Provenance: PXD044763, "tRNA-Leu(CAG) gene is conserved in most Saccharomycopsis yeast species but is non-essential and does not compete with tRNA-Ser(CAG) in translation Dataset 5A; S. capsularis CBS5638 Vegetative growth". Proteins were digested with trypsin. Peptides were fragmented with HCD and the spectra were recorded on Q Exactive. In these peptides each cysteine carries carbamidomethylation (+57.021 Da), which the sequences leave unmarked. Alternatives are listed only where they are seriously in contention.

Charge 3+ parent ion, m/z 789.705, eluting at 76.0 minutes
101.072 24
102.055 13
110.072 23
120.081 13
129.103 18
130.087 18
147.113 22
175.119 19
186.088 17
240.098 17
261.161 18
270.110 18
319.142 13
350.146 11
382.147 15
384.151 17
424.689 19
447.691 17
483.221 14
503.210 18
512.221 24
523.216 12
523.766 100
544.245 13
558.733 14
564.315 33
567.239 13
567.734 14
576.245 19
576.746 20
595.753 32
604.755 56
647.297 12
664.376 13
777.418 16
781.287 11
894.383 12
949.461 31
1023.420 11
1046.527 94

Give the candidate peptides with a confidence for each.
  EM(+15.99)HHETLEQGLPGDNVGFNVK, 0.98

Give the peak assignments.
523.766	y10^2
1046.527	y10
604.755	b10^2
564.315	y5
595.753	b10-18^2
949.461	y9
512.221	b8^2
101.072	imm Q
110.072	imm H
147.113	y1
576.746	b9^2 iso1
576.245	b9^2
270.110	int(PGD)
129.103	y1-18
130.087	y1-17
503.210	b8-18^2
186.088	int(QG)
447.691	b7^2
384.151	int(PGDN)
777.418	y7
382.147	b6-18^2
567.734	b9-17^2
483.221	int(PGDNV)
120.081	imm F
319.142	int(GFN)
567.239	b9-18^2
102.055	a1
894.383	b7
1023.420	b8
350.146	b3-64
781.287	b6